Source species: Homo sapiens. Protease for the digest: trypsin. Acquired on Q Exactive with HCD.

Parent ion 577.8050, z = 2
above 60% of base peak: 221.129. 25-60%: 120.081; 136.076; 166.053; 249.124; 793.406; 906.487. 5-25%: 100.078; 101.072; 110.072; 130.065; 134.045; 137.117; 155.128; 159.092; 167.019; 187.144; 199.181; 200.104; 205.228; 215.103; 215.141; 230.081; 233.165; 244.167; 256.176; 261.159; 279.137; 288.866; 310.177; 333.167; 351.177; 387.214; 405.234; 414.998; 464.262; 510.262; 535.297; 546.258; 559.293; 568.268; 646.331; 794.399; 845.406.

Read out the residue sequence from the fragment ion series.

The precursor m/z of 577.8050 at charge 2+ translates to a neutral mass of 1153.595 Da.

Reading from the C-terminal end, the y series starts at water plus a proton (19.018):
y1 155.128: +136.110 = K(+8.01)
y2 256.176: +101.048 = T
y3 387.214: +131.038 = M
y5 559.293: +172.079 = a gap, perhaps A + T
y6 646.331: +87.038 = S
y7 793.406: +147.075 = F
y8 906.487: +113.081 = L/I
Interval from the last y ion to the full peptide (MH+): 248.12 = a gap, perhaps F + T

From these steps alone: {248.12}LFS{172.079}MTK[Label:13C(6)15N(2)]. I and L are not distinguished.

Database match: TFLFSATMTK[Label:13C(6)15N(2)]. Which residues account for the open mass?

248.12 = TF (calculated 248.116)
172.079 = AT (calculated 172.085)
Its calculated mass is 1153.593 Da, and the precursor gives 1153.595.

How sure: confident
Assignments: 155.13 y1, 256.18 y2, 387.21 y3, 559.29 y5, 646.33 y6, 793.41 y7, 906.49 y8, 249.12 b2, 137.12 y1-H2O, 221.13 a2, 233.17 internal FL-CO, 261.16 internal FL, 120.08 imm(F)